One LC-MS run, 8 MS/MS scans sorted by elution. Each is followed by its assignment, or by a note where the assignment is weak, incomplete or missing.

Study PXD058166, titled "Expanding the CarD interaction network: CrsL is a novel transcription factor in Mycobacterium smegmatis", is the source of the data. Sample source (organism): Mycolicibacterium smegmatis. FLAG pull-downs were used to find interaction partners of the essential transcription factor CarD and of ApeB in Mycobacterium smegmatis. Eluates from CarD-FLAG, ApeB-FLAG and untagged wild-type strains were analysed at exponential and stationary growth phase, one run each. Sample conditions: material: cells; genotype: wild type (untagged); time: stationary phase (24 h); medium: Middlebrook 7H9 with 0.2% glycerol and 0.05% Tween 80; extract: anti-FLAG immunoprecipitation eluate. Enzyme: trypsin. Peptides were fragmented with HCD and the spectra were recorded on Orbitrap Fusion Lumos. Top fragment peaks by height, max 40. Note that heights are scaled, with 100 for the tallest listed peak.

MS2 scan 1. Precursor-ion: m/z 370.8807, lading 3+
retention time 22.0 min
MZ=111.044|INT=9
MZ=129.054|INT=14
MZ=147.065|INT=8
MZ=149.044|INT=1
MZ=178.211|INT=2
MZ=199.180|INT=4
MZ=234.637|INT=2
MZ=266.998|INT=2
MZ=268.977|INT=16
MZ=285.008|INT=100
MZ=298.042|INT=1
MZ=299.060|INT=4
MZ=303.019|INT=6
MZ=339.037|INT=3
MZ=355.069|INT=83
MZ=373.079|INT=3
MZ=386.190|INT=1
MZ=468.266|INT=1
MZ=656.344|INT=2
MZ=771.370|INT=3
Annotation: {"a2": 199.180, "y7": 771.370, "y6": 656.344, "y4++": 234.637, "y7++": 386.190, "y4": 468.266}
Candidate peptides:
#1 IIIDSTHVGR - 90%
Order taken from the database: S5-T6, H7-R10

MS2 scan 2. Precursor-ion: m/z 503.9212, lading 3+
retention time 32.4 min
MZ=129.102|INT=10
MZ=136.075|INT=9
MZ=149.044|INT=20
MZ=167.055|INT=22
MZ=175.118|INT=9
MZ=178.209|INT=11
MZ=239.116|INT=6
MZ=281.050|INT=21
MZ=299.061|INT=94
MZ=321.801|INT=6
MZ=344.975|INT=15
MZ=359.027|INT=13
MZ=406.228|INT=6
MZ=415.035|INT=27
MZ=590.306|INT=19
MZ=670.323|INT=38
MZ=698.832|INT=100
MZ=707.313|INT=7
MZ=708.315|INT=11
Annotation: {"y12++": 698.832, "y11++": 670.323, "y10++": 590.306, "y1": 175.118}
Candidate peptides:
#1 IGC[Carbamidomethyl]GDTDRVTLFR - 90%
Order taken from the database: G4-F12

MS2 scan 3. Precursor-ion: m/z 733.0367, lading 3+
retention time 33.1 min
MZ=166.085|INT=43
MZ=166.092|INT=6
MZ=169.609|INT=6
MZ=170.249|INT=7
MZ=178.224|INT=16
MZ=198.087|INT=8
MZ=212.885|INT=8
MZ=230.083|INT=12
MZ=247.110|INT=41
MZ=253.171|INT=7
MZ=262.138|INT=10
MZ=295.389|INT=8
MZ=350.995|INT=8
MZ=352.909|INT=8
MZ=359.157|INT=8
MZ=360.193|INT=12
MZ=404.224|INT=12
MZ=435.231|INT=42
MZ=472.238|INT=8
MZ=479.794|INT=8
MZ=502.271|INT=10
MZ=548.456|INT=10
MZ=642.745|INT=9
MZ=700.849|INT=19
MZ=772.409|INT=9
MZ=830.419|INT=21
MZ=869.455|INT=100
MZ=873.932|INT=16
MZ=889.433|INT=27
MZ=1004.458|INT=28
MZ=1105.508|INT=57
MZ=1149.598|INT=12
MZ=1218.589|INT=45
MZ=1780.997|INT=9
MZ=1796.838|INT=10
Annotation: {"y8": 869.455, "y8++": 435.231, "y4": 502.271, "y7": 772.409, "b3-H2O": 198.087}
Candidate peptides:
#1 GSAINQDGASGGLTVPNGVAQQR - 60%
#2 none of these - 40%
Further peaks fit a co-eluting peptide: VM[Oxidation]ITDGVDDVAASR/2 at m/z 732.85, with b2 247.110, b3 360.193, y4 404.224, y9 889.433, y10 1004.458, y11 1105.508, y12 1218.589

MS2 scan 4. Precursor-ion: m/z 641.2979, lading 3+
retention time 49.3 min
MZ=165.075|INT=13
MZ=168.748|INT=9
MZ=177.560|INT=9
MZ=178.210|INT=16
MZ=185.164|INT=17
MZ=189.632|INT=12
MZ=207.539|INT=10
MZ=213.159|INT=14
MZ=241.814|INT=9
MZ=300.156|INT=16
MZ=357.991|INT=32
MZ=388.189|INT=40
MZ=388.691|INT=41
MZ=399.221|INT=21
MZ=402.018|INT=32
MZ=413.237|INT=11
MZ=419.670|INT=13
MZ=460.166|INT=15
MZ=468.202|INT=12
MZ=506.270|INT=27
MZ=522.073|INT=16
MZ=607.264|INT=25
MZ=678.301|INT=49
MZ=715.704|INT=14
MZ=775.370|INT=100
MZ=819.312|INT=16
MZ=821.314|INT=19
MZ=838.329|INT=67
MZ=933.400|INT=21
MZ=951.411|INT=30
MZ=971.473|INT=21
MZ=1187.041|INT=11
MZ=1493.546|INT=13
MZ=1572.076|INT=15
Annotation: {"y6": 838.329, "y5": 678.301, "y7": 951.411, "y4": 607.264, "b4": 399.221, "b9": 971.473, "y6-NH3": 821.314, "a2": 185.164, "int LDA": 300.156, "int QSDE": 460.166, "b2": 213.159, "y6++": 419.670, "int LDAL": 413.237}
Candidate peptides:
#1 VLDALQSDELC[Carbamidomethyl]AC[Carbamidomethyl]NWK - 90%
Order taken from the database: V1-L2, D3-A4, L5-E9, C13-K16

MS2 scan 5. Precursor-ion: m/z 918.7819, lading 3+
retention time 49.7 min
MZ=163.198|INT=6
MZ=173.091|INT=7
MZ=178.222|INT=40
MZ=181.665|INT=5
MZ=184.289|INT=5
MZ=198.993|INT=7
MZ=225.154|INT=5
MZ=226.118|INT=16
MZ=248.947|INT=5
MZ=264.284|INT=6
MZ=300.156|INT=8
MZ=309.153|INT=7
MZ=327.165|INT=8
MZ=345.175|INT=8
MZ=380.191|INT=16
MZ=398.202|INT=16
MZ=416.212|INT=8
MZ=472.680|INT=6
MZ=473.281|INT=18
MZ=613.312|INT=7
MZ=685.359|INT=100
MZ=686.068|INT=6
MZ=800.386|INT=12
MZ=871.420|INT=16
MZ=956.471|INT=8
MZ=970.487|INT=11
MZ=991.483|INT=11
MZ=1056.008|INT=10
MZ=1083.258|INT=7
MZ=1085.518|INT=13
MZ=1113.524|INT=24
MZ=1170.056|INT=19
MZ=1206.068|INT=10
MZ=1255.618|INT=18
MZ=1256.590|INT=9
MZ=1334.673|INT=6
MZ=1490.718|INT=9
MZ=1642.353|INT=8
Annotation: {"y6": 685.359, "y22++": 1113.524, "y23++": 1170.056, "y12": 1255.618, "y4": 473.281, "y8": 871.420, "b3-H2O": 226.118, "b5-H2O": 398.202, "y10": 1085.518, "y7": 800.386, "y20++": 991.483, "y9": 970.487, "y21++": 1056.008, "b4-H2O": 327.165, "b4": 345.175, "int AID": 300.156, "b5": 416.212, "b2": 173.091}
Candidate peptides:
#1 ATATAIDEAGGVAHAYGLDVADPDAVQR - 90%
Order taken from the database: A1-T2, A3-T4, A9-Y16, G17-L18, P23-D24, A25-R28

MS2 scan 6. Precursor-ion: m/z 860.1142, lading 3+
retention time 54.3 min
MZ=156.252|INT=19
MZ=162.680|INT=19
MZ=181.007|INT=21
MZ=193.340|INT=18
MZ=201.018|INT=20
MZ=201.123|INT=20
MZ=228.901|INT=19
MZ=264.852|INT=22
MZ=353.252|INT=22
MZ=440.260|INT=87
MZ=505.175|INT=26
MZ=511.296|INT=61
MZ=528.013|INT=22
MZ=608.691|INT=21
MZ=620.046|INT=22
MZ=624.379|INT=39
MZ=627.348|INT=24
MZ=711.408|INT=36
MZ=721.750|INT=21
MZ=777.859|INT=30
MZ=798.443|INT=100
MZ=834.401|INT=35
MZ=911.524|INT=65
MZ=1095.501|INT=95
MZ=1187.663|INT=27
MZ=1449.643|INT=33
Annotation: {"y8": 798.443, "b12": 1095.501, "y4": 440.260, "y9": 911.524, "y5": 511.296, "y6": 624.379, "y7": 711.408, "b17++": 834.401, "b16++": 777.859, "y11": 1187.663, "int LS": 201.123}
Candidate peptides:
#1 TATDDAVGGHAVPAQYLLSSLAPAPR - 90%
Order taken from the database: T1-V12, P13-Q15, P23-R26

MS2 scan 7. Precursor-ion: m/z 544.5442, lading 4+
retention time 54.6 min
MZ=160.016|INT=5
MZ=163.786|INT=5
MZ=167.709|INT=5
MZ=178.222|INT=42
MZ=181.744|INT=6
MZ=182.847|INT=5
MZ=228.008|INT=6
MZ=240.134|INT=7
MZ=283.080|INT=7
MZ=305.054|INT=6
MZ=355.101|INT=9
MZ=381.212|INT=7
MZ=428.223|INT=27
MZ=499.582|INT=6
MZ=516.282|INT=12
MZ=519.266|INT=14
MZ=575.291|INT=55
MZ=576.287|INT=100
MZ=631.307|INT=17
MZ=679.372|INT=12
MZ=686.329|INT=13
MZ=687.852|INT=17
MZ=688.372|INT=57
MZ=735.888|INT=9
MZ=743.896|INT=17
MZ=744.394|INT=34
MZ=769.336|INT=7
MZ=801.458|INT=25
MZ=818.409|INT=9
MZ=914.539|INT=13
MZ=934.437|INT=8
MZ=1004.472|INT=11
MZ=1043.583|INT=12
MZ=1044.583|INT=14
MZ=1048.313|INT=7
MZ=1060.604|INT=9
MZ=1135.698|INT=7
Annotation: {"y5": 576.287, "b6": 688.372, "b5": 575.291, "y13++": 744.394, "b4": 428.223, "b7": 801.458, "b13++": 743.896, "y12++": 687.852, "y11++": 631.307, "y4": 519.266, "b9 isotope": 1044.583, "b8": 914.539, "b9": 1043.583, "b12++": 679.372, "y9": 1004.472, "y7": 818.409}
Candidate peptides:
#1 RGVDFLILEKADEIGGTWR - 99%
Order taken from the database: R1-D4, A11-D12, G16-R19

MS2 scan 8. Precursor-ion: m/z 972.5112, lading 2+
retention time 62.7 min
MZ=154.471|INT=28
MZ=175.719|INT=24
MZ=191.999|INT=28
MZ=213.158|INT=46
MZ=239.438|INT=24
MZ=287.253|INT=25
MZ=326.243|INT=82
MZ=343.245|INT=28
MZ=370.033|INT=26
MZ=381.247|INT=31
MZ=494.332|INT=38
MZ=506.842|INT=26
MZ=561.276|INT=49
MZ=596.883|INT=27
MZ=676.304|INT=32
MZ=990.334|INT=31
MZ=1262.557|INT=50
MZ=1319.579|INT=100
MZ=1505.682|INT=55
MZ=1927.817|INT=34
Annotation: {"y12": 1319.579, "b3": 326.243, "y14": 1505.682, "y11": 1262.557, "y4": 561.276, "b2": 213.158, "y5": 676.304}
Candidate peptides:
#1 LVLISVGGIETADDAWER - 90%
Order taken from the database: L1-V2, S5-V6, G8-D13, A15-R18